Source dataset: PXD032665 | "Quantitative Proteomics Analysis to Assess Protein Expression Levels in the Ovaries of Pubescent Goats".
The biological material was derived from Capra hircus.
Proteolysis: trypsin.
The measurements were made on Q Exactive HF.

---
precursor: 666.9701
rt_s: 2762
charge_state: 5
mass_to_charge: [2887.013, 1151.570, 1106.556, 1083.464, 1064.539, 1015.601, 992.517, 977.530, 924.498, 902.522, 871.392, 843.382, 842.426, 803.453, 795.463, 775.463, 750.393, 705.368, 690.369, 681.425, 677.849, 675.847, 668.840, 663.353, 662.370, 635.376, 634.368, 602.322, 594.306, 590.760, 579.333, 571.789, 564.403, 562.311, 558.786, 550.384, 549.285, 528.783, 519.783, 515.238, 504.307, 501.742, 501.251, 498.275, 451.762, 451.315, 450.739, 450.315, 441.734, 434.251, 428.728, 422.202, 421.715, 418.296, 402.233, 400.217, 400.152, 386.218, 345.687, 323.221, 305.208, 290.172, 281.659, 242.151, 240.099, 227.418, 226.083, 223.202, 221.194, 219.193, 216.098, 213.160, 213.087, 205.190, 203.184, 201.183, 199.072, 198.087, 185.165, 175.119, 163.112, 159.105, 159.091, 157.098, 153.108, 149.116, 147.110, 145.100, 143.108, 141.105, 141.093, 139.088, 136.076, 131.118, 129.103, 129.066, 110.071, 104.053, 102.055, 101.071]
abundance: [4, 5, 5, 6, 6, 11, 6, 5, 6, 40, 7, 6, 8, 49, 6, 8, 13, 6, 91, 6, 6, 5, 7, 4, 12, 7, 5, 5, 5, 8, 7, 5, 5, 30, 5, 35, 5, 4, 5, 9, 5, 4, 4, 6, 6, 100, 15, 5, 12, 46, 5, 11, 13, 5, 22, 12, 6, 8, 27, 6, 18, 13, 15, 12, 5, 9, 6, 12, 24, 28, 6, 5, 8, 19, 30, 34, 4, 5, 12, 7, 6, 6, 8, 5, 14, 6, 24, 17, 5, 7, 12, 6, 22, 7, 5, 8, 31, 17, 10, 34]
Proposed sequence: (+304.21)-EQQIVIQSSGGLSK(+304.21)DDIENMVK(+304.21) (99%)
Calculated mass: 3329.8269 Da | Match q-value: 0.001 | Measured neutral mass: 3329.814 Da | Order not fixed by the main ion series: Q7-I17
What each peak is:
- 451.32: y1
- 550.38: y2
- 681.43: y3
- 795.46: y4
- 924.50: y5
- 434.25: b1
- 562.31: b2
- 690.37: b3
- 803.45: b4
- 902.52: b5
- 1015.60: b6
- 662.37: a3
- 775.46: a4
- 663.35: K(+304.21)DD internal
- 750.39: SK(+304.21)DD internal
- 101.07: imm(Q)
- 102.06: imm(E)
- 104.05: imm(M)